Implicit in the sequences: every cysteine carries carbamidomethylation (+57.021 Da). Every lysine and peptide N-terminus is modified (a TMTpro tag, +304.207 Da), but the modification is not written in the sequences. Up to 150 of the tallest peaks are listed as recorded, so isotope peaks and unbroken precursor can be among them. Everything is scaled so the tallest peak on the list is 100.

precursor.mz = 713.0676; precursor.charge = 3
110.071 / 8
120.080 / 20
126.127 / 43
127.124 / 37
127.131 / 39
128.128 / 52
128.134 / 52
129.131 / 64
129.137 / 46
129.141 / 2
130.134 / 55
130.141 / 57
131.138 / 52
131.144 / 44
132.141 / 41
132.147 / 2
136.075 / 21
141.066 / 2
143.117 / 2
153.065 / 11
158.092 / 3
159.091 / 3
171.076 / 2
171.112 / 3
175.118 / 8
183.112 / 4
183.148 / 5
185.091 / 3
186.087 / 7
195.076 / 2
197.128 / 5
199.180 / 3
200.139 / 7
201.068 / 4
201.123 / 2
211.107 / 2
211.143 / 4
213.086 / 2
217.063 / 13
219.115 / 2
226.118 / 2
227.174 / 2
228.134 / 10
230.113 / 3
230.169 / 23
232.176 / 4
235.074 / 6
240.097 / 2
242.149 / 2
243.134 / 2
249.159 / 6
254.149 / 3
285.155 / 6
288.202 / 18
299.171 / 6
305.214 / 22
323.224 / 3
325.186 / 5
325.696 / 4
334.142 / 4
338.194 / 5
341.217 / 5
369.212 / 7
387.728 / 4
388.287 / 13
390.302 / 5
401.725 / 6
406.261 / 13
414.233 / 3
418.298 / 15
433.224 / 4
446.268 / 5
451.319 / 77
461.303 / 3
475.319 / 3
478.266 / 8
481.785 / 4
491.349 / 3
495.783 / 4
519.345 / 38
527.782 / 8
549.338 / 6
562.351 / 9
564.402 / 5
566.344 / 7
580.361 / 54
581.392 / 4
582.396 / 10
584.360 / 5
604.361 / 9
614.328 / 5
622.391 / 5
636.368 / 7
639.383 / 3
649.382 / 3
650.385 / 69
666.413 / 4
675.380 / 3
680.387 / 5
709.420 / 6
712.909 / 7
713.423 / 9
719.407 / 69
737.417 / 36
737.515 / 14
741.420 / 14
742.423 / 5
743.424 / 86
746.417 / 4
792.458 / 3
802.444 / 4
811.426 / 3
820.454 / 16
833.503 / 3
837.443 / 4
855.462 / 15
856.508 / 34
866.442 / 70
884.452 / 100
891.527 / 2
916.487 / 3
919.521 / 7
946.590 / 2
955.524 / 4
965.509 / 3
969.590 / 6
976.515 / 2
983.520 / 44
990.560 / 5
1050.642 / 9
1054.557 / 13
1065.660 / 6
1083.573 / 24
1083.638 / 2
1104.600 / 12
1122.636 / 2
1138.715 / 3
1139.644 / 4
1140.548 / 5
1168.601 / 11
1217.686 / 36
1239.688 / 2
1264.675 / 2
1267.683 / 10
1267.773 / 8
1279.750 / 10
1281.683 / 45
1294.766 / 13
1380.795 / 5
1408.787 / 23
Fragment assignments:
mz,ion
126.127,tag reporter
127.124,tag reporter
127.131,tag reporter
128.128,tag reporter
128.134,tag reporter
129.131,tag reporter
129.137,tag reporter
129.141,tag reporter
130.134,tag reporter
130.141,tag reporter
131.138,tag reporter
131.144,tag reporter
132.141,tag reporter
132.147,tag reporter
136.075,Y immonium
143.117,internal VA-CO
158.092,internal AN-CO
171.112,internal VA
186.087,internal AN
199.180,internal LL-CO
200.139,internal NL-CO
217.063,internal SM[+15.9949]-H2O
227.174,internal LL
228.134,internal NL
235.074,internal SM[+15.9949]
285.155,internal VAN
299.171,internal ANL
305.214,whole tag
334.142,internal SM[+15.9949]V
341.217,internal NLL
406.261,b1+
451.319,y1+
491.349,a2+
519.345,b2+
562.351,y2-H2O+
580.361,y2+
622.391,a3+
650.385,b3+
709.420,a4+
719.407,b4-H2O+
737.417,b4+
743.424,y3+
820.454,b5-CH4SO+
856.508,y4+
866.442,b5-H2O+
884.452,b5+
919.521,b6-CH4SO+
955.524,a6+
965.509,b6-H2O+
969.590,y5+
983.520,b6+
990.560,b7-CH4SO+
1054.557,b7+
1083.638,y6+
1104.600,b8-CH4SO+
1168.601,b8+
1217.686,b9-CH4SO+
1281.683,b9+
Proposed peptides:
1) TLMSM[+15.9949]VANLLYEK (0.99)
Modifications: oxidation on M5
Molecular formula: C83[13C]14H163N17[15N]4O27S2
Theoretical neutral mass: 2136.1820 Da
Error: -0.5 ppm
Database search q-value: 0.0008

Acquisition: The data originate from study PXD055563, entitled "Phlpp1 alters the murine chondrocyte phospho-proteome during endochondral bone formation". Sample origin: Mus musculus. Cleavage enzyme: trypsin. Analysis was carried out on Orbitrap Fusion Lumos.